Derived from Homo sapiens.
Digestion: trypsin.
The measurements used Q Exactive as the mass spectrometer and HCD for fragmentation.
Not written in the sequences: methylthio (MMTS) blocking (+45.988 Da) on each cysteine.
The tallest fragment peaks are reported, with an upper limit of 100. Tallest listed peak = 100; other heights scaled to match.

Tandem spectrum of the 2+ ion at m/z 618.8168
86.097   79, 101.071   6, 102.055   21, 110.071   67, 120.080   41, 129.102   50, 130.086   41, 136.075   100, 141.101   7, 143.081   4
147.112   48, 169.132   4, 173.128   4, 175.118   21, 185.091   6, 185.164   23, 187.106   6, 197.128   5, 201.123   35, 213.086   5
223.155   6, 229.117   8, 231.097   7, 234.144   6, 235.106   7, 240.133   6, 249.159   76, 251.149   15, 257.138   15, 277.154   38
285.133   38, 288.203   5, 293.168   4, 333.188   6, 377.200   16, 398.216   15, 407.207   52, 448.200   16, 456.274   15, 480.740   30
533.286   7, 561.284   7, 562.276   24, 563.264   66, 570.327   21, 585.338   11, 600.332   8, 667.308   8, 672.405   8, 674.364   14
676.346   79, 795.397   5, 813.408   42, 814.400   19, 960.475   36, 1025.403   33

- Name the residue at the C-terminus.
  That is lysine (K).

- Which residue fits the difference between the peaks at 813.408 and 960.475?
  Measured gap 147.067 versus residue mass 147.068: a match to phenylalanine (F).

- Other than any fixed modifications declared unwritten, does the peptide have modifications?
  No, there is none to report.

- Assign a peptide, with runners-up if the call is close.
  LYFHIGETEK
Match confidence: firm, 99%

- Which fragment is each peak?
  L/I immonium 86.097; E immonium 102.055; H immonium 110.071; F immonium 120.080; y1-H2O 129.102; y1-NH3 130.086; Y immonium 136.075; y1 147.112; ET-H2O internal 213.086; HI-CO internal 223.155; ET internal 231.097; a2 249.159; HI internal 251.149; FH-CO internal 257.138; b2 277.154; FH internal 285.133; y3 377.200; FHI internal 398.216; y7 2+ 407.207; y8 2+ 480.740; a4 533.286; b4 561.284; y9 2+ 562.276; y5 563.264; b5 674.364; y6 676.346; y7-H2O 795.397; y7 813.408; y8 960.475

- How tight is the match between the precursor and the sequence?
  Error +0.3 ppm vs. calculated m/z 618.8166.

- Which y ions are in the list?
  y1, y3, y5, y6, y7, y8 and y9.

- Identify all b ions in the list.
  b2, b4 and b5.